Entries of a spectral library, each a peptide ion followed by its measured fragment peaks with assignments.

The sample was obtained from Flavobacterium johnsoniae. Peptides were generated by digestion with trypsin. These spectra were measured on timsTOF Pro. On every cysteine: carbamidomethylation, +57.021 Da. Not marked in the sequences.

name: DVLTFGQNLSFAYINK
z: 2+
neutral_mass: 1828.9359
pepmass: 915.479
mz: [215.140, 261.153, 262.161, 283.161, 300.189, 314.207, 317.144, 323.173, 328.188, 342.208, 346.130, 365.181, 374.238, 384.233, 411.224, 423.226, 429.235, 447.251, 469.204, 531.212, 531.226, 531.288, 537.305, 540.283, 548.311, 558.291, 588.323, 608.340, 616.322, 626.296, 628.350, 633.319, 647.322, 666.273, 690.341, 695.372, 701.360, 702.367, 752.889, 756.414, 768.403, 792.405, 799.926, 809.434, 842.438, 845.452, 875.423, 906.964, 907.469, 953.479, 955.528, 962.536, 963.023, 988.508, 1023.507, 1057.543, 1069.556, 1197.619, 1223.604, 1254.629, 1254.651, 1256.598, 1401.710, 1503.767]
y: [19, 46, 23, 24, 19, 20, 20, 37, 52, 19, 29, 22, 42, 29, 55, 28, 39, 25, 29, 19, 21, 26, 69, 24, 26, 65, 22, 25, 36, 28, 22, 46, 21, 23, 19, 30, 23, 36, 54, 25, 23, 25, 67, 51, 100, 22, 23, 24, 29, 21, 78, 31, 20, 34, 21, 36, 47, 64, 21, 84, 60, 19, 51, 65]
annotation: ["internal-LT", "y2", null, null, "a3", "internal-VLT", null, null, "b3", null, null, null, "y3", null, "b4-H2O", null, "b4", null, "internal-SFAY", null, null, null, "y4", null, null, "b5-H2O", null, "y5", null, null, null, "b6", null, null, null, null, "y12^2+", null, null, null, null, null, "y14-NH3^2+", null, "y7", null, "b8", "p-NH3^2+", "p-NH3^2+ isotope", null, "y8", null, null, "b9", null, "b10-H2O", "y9", "y10", null, null, "y11", null, "y12", null]
P(correct): 0.99

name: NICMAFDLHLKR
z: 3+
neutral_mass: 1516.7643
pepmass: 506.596
mz: [211.109, 264.081, 289.989, 303.217, 312.128, 316.208, 326.115, 333.719, 354.115, 363.114, 385.677, 388.163, 397.993, 401.167, 415.883, 416.296, 419.209, 438.185, 442.218, 447.760, 451.847, 456.250, 458.092, 465.271, 466.173, 472.240, 485.155, 495.243, 501.295, 509.254, 515.248, 518.324, 523.140, 531.285, 537.328, 553.345, 553.359, 564.348, 565.813, 579.271, 590.241, 591.812, 614.275, 620.804, 625.191, 625.208, 628.311, 637.308, 640.291, 642.304, 645.820, 647.324, 666.445, 689.355, 703.343, 707.858, 708.857, 728.277, 729.397, 781.477, 859.328, 928.526, 999.579, 1009.560]
y: [11, 40, 15, 11, 12, 14, 10, 15, 14, 32, 17, 11, 11, 12, 17, 49, 14, 12, 16, 14, 14, 11, 18, 10, 11, 27, 24, 19, 14, 15, 22, 10, 15, 15, 14, 17, 14, 12, 63, 12, 15, 13, 10, 15, 10, 17, 13, 27, 10, 16, 100, 27, 10, 17, 21, 13, 14, 11, 11, 31, 17, 26, 79, 28]
annotation: ["b2-NH3", null, null, "y2", null, null, null, "y5^2+", null, "internal-CMA", null, "b3", null, null, null, "y3", null, null, null, null, null, "y7-NH3^2+", null, null, null, null, null, null, null, null, null, null, null, null, null, null, "y4", null, "y9^2+", null, "b5", null, null, null, null, null, null, "y10-NH3^2+", null, null, "y10^2+", null, "y5", null, null, null, null, null, null, "y6", null, "y7", "y8", null]
P(correct): 0.99

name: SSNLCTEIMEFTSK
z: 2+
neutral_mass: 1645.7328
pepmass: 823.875
mz: [270.073, 271.097, 289.116, 310.144, 367.164, 374.199, 385.168, 391.129, 402.193, 404.202, 412.255, 419.177, 482.266, 493.205, 504.206, 520.247, 534.245, 535.219, 545.201, 546.207, 546.222, 563.233, 578.219, 611.301, 617.293, 635.264, 721.323, 725.369, 728.349, 737.343, 741.282, 742.346, 749.340, 775.323, 792.327, 815.375, 825.955, 826.876, 837.400, 855.419, 859.401, 920.443, 932.371, 953.367, 1019.473, 1019.513, 1038.455, 1052.407, 1057.581, 1072.049, 1085.512, 1085.530, 1121.514, 1136.524, 1173.538, 1199.484, 1227.589, 1245.553, 1266.694, 1358.629, 1468.736, 1483.629, 1629.692, 1646.741]
y: [16, 13, 36, 12, 20, 17, 12, 14, 33, 11, 12, 14, 12, 12, 15, 16, 11, 17, 10, 11, 11, 30, 16, 36, 12, 18, 14, 16, 13, 12, 15, 32, 12, 15, 21, 41, 23, 14, 14, 15, 18, 14, 12, 10, 15, 10, 10, 11, 13, 13, 23, 42, 11, 11, 10, 14, 10, 90, 10, 13, 12, 11, 34, 100]
annotation: [null, null, "b3", null, null, null, "b4-NH3", "internal-CTE", "b4", null, null, null, "y4", null, null, null, null, null, "b5-NH3", null, null, null, null, "y5", null, null, null, null, null, null, null, "y6", null, null, "b7", "p-NH3^2+", null, null, null, "y7", null, null, null, null, null, null, null, null, null, null, "y9", null, null, null, null, null, null, "y10", null, "y11", null, "b13-NH3", null, "p"]
P(correct): 0.99